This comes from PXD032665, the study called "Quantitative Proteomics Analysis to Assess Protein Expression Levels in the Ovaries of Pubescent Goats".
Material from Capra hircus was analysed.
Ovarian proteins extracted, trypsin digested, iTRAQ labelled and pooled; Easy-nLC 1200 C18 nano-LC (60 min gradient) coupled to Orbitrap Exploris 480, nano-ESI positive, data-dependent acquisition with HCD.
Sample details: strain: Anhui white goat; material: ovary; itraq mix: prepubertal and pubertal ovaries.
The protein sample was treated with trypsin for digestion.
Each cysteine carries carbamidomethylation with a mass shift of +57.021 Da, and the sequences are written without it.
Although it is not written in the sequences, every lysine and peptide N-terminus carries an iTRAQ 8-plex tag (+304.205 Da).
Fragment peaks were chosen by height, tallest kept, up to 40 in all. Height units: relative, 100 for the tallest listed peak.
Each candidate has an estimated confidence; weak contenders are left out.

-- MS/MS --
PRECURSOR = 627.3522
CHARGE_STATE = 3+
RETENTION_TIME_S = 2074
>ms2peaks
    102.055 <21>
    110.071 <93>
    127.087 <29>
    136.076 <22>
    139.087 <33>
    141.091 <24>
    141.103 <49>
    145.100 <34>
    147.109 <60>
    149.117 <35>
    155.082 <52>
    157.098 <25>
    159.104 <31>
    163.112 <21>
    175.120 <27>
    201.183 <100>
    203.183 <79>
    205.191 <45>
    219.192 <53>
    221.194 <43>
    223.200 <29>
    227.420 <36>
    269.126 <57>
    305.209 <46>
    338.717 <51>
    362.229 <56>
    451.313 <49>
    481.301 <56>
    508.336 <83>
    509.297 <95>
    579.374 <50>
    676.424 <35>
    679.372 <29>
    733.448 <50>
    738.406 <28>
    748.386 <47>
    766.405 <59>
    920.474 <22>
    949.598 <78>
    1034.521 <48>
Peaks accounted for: {"y1 +K": 451.313, "y2 +G": 508.336, "y3 +A": 579.374, "y4 +P": 676.424, "y4^2+": 338.717, "y5 +G": 733.448, "b1 +G": 362.229, "b2 +F": 509.297, "b4 +P(+15.99)G": 679.372, "b5 +S": 766.405, "b7 +PG": 920.474, "b8 +N": 1034.521, "b5-18": 748.386, "a2": 481.301, "a5": 738.406, "int PGN": 269.126, "intact tag": 305.209}
Likeliest peptide: GFP(+15.99)GSPGNIGPAGK
ID confidence: moderate, 75%